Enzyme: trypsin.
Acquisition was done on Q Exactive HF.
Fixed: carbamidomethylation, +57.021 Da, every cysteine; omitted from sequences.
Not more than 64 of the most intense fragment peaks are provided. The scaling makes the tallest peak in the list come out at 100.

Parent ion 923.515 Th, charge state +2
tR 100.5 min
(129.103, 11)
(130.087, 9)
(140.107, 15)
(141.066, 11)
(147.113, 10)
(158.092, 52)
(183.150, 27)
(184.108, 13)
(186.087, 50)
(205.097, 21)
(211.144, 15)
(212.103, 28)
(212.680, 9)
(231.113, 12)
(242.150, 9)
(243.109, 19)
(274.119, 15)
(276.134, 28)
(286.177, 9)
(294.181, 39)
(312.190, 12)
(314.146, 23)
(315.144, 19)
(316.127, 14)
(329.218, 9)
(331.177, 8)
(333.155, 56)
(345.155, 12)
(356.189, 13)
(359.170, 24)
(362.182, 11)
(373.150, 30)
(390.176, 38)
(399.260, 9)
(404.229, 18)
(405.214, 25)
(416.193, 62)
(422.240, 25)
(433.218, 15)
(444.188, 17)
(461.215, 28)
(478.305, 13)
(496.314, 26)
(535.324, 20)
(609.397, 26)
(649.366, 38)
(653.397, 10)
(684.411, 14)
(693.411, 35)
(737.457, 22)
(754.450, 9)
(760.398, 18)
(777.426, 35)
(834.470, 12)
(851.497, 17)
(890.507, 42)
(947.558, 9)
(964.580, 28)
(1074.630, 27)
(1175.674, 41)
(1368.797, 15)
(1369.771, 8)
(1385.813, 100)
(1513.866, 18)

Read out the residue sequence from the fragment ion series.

The precursor ion (m/z 923.515, charge 2+) has a neutral mass of 1845.015 Da.

y-ion ladder, read starting at the C-terminus, from H2O plus a proton (19.018):
y1 147.113: +128.095 = K
y2 294.181: +147.068 = F
y3 422.240: +128.059 = Q
y4 535.324: +113.084 = L/I
y5 649.366: +114.042 = N
y6 777.426: +128.060 = Q
y7 890.507: +113.081 = L/I
y 1074.630: +184.123 = a gap that could be A + L/I
y 1175.674: +101.044 = T
y 1385.813: +210.139 = a gap that could be L/I + P
y 1513.866: +128.053 = a gap that could be Q, or A + G
Gap from the last y ion to MH+: 332.16 = a gap, left open

b ladder (N-terminus first), start = proton (1.007):
b2 186.087: +185.080 = a gap that could be A + N, or G + Q
b3 333.155: +147.068 = F
b4 390.176: +57.021 = G
b5 461.215: +71.039 = A

These steps get as far as <gap 185.080>FGA<gap 210.139>T<gap 184.123>LQNLQFK, leaving the gaps open. Mass does not tell L from I, so L stands for either.

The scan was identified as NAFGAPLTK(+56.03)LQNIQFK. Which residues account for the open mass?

The gap of 185.080 is NA, calculated 185.080.
The gap of 210.139 is PL, calculated 210.137.
The gap of 184.123 is K(+56.03), calculated 184.121.
Its calculated mass is 1845.015 Da, and the precursor gives 1845.015.

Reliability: 90%
Fragment matches:
m/z 129.10: y1-H2O
m/z 130.09: y1-NH3
m/z 147.11: y1
m/z 158.09: a2
m/z 183.15: internal-PL-CO
m/z 186.09: b2
m/z 205.10: internal-FG
m/z 211.14: internal-PL
m/z 242.15: internal-LQ
m/z 243.11: internal-QN
m/z 276.13: internal-QF
m/z 286.18: internal-TK(+56.03)
m/z 294.18: y2
m/z 312.19: internal-PLT
m/z 315.14: b3-H2O
m/z 316.13: b3-NH3
m/z 333.16: b3
m/z 362.18: a4
m/z 373.15: b4-NH3
m/z 390.18: b4
m/z 399.26: internal-LTK(+56.03)
m/z 404.23: y3-H2O
m/z 405.21: y3-NH3
m/z 422.24: y3
m/z 433.22: a5
m/z 444.19: b5-NH3
m/z 461.22: b5
m/z 496.31: internal-PLTK(+56.03)
m/z 535.32: y4
m/z 609.40: internal-PLTK(+56.03)L
m/z 649.37: y5
m/z 684.41: y11-H2O^2
m/z 693.41: y11^2
m/z 737.46: internal-PLTK(+56.03)LQ
m/z 760.40: y6-NH3
m/z 777.43: y6
m/z 890.51: y7
m/z 1074.63: y8
m/z 1175.67: y9
m/z 1368.80: y11-NH3
m/z 1385.81: y11
m/z 1513.87: y13